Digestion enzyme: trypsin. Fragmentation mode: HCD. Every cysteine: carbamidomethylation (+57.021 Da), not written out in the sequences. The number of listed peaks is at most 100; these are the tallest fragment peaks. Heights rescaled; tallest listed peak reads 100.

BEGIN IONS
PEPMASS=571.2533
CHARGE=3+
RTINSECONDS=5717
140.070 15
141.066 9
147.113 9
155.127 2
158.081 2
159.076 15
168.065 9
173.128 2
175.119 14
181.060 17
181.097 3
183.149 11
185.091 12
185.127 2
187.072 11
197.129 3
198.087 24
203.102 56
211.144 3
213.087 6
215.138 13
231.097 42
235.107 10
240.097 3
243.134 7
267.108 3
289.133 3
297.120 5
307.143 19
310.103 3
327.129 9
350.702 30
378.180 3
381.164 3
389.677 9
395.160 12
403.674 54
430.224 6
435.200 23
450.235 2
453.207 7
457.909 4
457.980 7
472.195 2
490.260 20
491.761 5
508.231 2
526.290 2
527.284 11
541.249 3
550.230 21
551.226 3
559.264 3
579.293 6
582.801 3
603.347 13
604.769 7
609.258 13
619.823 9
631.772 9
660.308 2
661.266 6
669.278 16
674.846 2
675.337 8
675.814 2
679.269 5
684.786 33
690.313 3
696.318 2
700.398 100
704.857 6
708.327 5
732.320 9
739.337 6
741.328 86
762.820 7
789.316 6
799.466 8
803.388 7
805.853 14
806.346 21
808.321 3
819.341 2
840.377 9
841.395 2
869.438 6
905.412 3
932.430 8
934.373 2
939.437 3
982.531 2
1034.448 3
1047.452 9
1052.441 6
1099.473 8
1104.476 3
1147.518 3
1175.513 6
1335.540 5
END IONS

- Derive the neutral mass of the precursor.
  1710.738 Da, the result of (m/z minus 1.00728) times 3.

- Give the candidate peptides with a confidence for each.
  TELCRPFEEN[Deamidated]GACK
Confidence: very strong

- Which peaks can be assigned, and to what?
  741.328 -> y12++, 203.102 -> a2, 231.097 -> b2, 684.786 -> y11++, 435.200 -> y4, 550.230 -> y5, 307.143 -> y2, 805.853 -> y13++, 147.113 -> y1, 732.320 -> y12-H2O++, 604.769 -> y10++, 1052.441 -> y9, 213.087 -> b2-H2O, 661.266 -> y6-H2O, 430.224 -> internal-LCR, 679.269 -> y6, 289.133 -> y2-H2O, 267.108 -> y5-NH3++, 378.180 -> y3, 808.321 -> y7, 559.264 -> internal-ELCR, 660.308 -> b5, 508.231 -> b8-H2O++

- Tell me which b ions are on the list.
  b2 and b5.

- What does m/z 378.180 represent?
  The signal at m/z 378.180 is annotated y3: the last 3 residues (ACK), charge 1+.

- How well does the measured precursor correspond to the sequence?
  The calculated value is m/z 571.2520, and the resulting error is +2.3 ppm.

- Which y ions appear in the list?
  y1, y2, y3, y4, y5, y6, y7, y9, y10, y11, y12 and y13.